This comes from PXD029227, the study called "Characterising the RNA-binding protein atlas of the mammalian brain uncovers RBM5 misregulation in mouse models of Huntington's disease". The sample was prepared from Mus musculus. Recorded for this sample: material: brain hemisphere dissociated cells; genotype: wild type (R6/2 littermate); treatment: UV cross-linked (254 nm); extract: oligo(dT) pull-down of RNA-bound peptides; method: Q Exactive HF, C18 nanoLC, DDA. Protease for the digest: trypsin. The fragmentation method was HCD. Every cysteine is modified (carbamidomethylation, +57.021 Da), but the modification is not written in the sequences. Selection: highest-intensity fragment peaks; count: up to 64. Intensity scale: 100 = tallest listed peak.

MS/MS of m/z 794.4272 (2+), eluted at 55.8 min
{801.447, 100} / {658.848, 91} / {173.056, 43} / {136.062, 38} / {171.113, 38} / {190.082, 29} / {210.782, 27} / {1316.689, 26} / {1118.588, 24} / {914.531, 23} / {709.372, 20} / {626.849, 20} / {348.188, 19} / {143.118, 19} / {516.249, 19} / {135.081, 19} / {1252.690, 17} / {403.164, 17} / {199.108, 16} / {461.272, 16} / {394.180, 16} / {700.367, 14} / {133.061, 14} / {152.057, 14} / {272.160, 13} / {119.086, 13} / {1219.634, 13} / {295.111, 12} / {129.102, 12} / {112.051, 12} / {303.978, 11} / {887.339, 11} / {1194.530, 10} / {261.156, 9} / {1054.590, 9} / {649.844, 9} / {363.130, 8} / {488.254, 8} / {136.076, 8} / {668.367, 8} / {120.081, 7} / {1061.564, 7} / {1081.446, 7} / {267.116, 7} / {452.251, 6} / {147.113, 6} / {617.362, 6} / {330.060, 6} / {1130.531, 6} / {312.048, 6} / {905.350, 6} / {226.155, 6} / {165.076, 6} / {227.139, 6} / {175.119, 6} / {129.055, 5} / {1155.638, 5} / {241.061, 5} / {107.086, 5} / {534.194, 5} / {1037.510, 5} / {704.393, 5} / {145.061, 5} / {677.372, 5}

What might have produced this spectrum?
- GLTPTGM(ox)LPSGVLSGGK (99%)

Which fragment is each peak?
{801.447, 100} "y9" / {658.848, 91} "y14++" / {173.056, 43} "none" / {136.062, 38} "none" / {171.113, 38} "b2" / {190.082, 29} "none" / {210.782, 27} "none" / {1316.689, 26} "y14" / {1118.588, 24} "y12" / {914.531, 23} "y10" / {709.372, 20} "y15++" / {626.849, 20} "y14-CH4SO++" / {348.188, 19} "y4" / {143.118, 19} "a2" / {516.249, 19} "int. PTGM(ox)L" / {135.081, 19} "none" / {1252.690, 17} "y14-CH4SO" / {403.164, 17} "int. PTGM(ox)" / {199.108, 16} "int. TP" / {461.272, 16} "y5" / {394.180, 16} "none" / {700.367, 14} "y15-H2O++" / {133.061, 14} "none" / {152.057, 14} "none" / {272.160, 13} "b3" / {119.086, 13} "none" / {1219.634, 13} "y13" / {295.111, 12} "none" / {129.102, 12} "y1-H2O" / {112.051, 12} "none" / {303.978, 11} "none" / {887.339, 11} "none" / {1194.530, 10} "none" / {261.156, 9} "y3" / {1054.590, 9} "y12-CH4SO" / {649.844, 9} "y14-H2O++" / {363.130, 8} "none" / {488.254, 8} "none" / {136.076, 8} "none" / {668.367, 8} "none" / {120.081, 7} "none" / {1061.564, 7} "y11" / {1081.446, 7} "none" / {267.116, 7} "none" / {452.251, 6} "b5-H2O" / {147.113, 6} "y1" / {617.362, 6} "y7" / {330.060, 6} "none" / {1130.531, 6} "none" / {312.048, 6} "none" / {905.350, 6} "none" / {226.155, 6} "none" / {165.076, 6} "none" / {227.139, 6} "none" / {175.119, 6} "none" / {129.055, 5} "none" / {1155.638, 5} "y13-CH4SO" / {241.061, 5} "none" / {107.086, 5} "none" / {534.194, 5} "none" / {1037.510, 5} "none" / {704.393, 5} "y8" / {145.061, 5} "int. SG" / {677.372, 5} "y15-CH4SO++"

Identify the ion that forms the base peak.
m/z 801.447 is y9: the last 9 residues (PSGVLSGGK), charge 1+.

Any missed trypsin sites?
No site was missed.

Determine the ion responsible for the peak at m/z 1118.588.
m/z 1118.588 is assigned as y12, that is, the last 12 residues (GMLPSGVLSGGK), charge 1+.

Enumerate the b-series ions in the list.
b2 and b3.